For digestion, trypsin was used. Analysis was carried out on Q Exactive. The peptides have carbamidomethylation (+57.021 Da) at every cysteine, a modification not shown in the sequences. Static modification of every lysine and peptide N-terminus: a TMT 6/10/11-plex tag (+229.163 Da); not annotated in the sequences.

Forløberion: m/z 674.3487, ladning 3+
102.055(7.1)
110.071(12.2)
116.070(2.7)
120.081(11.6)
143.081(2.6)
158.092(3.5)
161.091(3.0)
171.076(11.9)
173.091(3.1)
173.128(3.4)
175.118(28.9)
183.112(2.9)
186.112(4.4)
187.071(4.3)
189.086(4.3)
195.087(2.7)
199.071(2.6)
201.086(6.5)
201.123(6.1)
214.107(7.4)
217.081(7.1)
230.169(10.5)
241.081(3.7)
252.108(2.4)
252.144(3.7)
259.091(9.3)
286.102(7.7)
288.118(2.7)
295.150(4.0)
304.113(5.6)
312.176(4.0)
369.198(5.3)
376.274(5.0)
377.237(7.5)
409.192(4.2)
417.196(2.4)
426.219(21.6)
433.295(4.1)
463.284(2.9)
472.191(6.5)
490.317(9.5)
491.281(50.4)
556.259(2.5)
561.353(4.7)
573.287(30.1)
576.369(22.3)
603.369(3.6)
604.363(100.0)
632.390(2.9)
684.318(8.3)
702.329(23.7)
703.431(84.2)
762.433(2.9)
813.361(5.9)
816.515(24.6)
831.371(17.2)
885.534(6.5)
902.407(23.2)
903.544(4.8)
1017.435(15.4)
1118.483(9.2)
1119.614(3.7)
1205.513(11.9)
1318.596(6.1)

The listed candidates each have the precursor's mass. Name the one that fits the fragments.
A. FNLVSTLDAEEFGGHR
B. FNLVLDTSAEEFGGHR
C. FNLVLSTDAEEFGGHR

Choose C, FNLVLSTDAEEFGGHR.

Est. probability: 99%
Annotation: y1 = 175.118; y2 = 312.176; y3 = 369.198; y4 = 426.219; y5 = 573.287; y6 = 702.329; y7 = 831.371; y8 = 902.407; y9 = 1017.435; y10 = 1118.483; y11 = 1205.513; y12 = 1318.596; b1 = 377.237; b2 = 491.281; b3 = 604.363; b4 = 703.431; b5 = 816.515; b6 = 903.544; b8 = 1119.614; y1-NH3 = 158.092; y2-NH3 = 295.150; y4-NH3 = 409.192; y5-NH3 = 556.259; y6-H2O = 684.318; y7-H2O = 813.361; b6-H2O = 885.534; a2 = 463.284; a3 = 576.369; int(ST-CO) = 161.091; int(ST-H2O) = 171.076; int(AE-CO) = 173.091; int(LS-CO) = 173.128; int(LS-H2O) = 183.112; int(DA) = 187.071; int(ST) = 189.086; int(GH) = 195.087; int(TD-H2O) = 199.071; int(AE) = 201.086; int(LS) = 201.123; int(TD) = 217.081; int(EE-H2O) = 241.081; int(GGH) = 252.108; int(EE) = 259.091; int(STD-H2O) = 286.102; int(TDA) = 288.118; int(STD) = 304.113; int(LSTD) = 417.196; immonium E = 102.055; immonium H = 110.071; immonium F = 120.081; tag ion = 230.169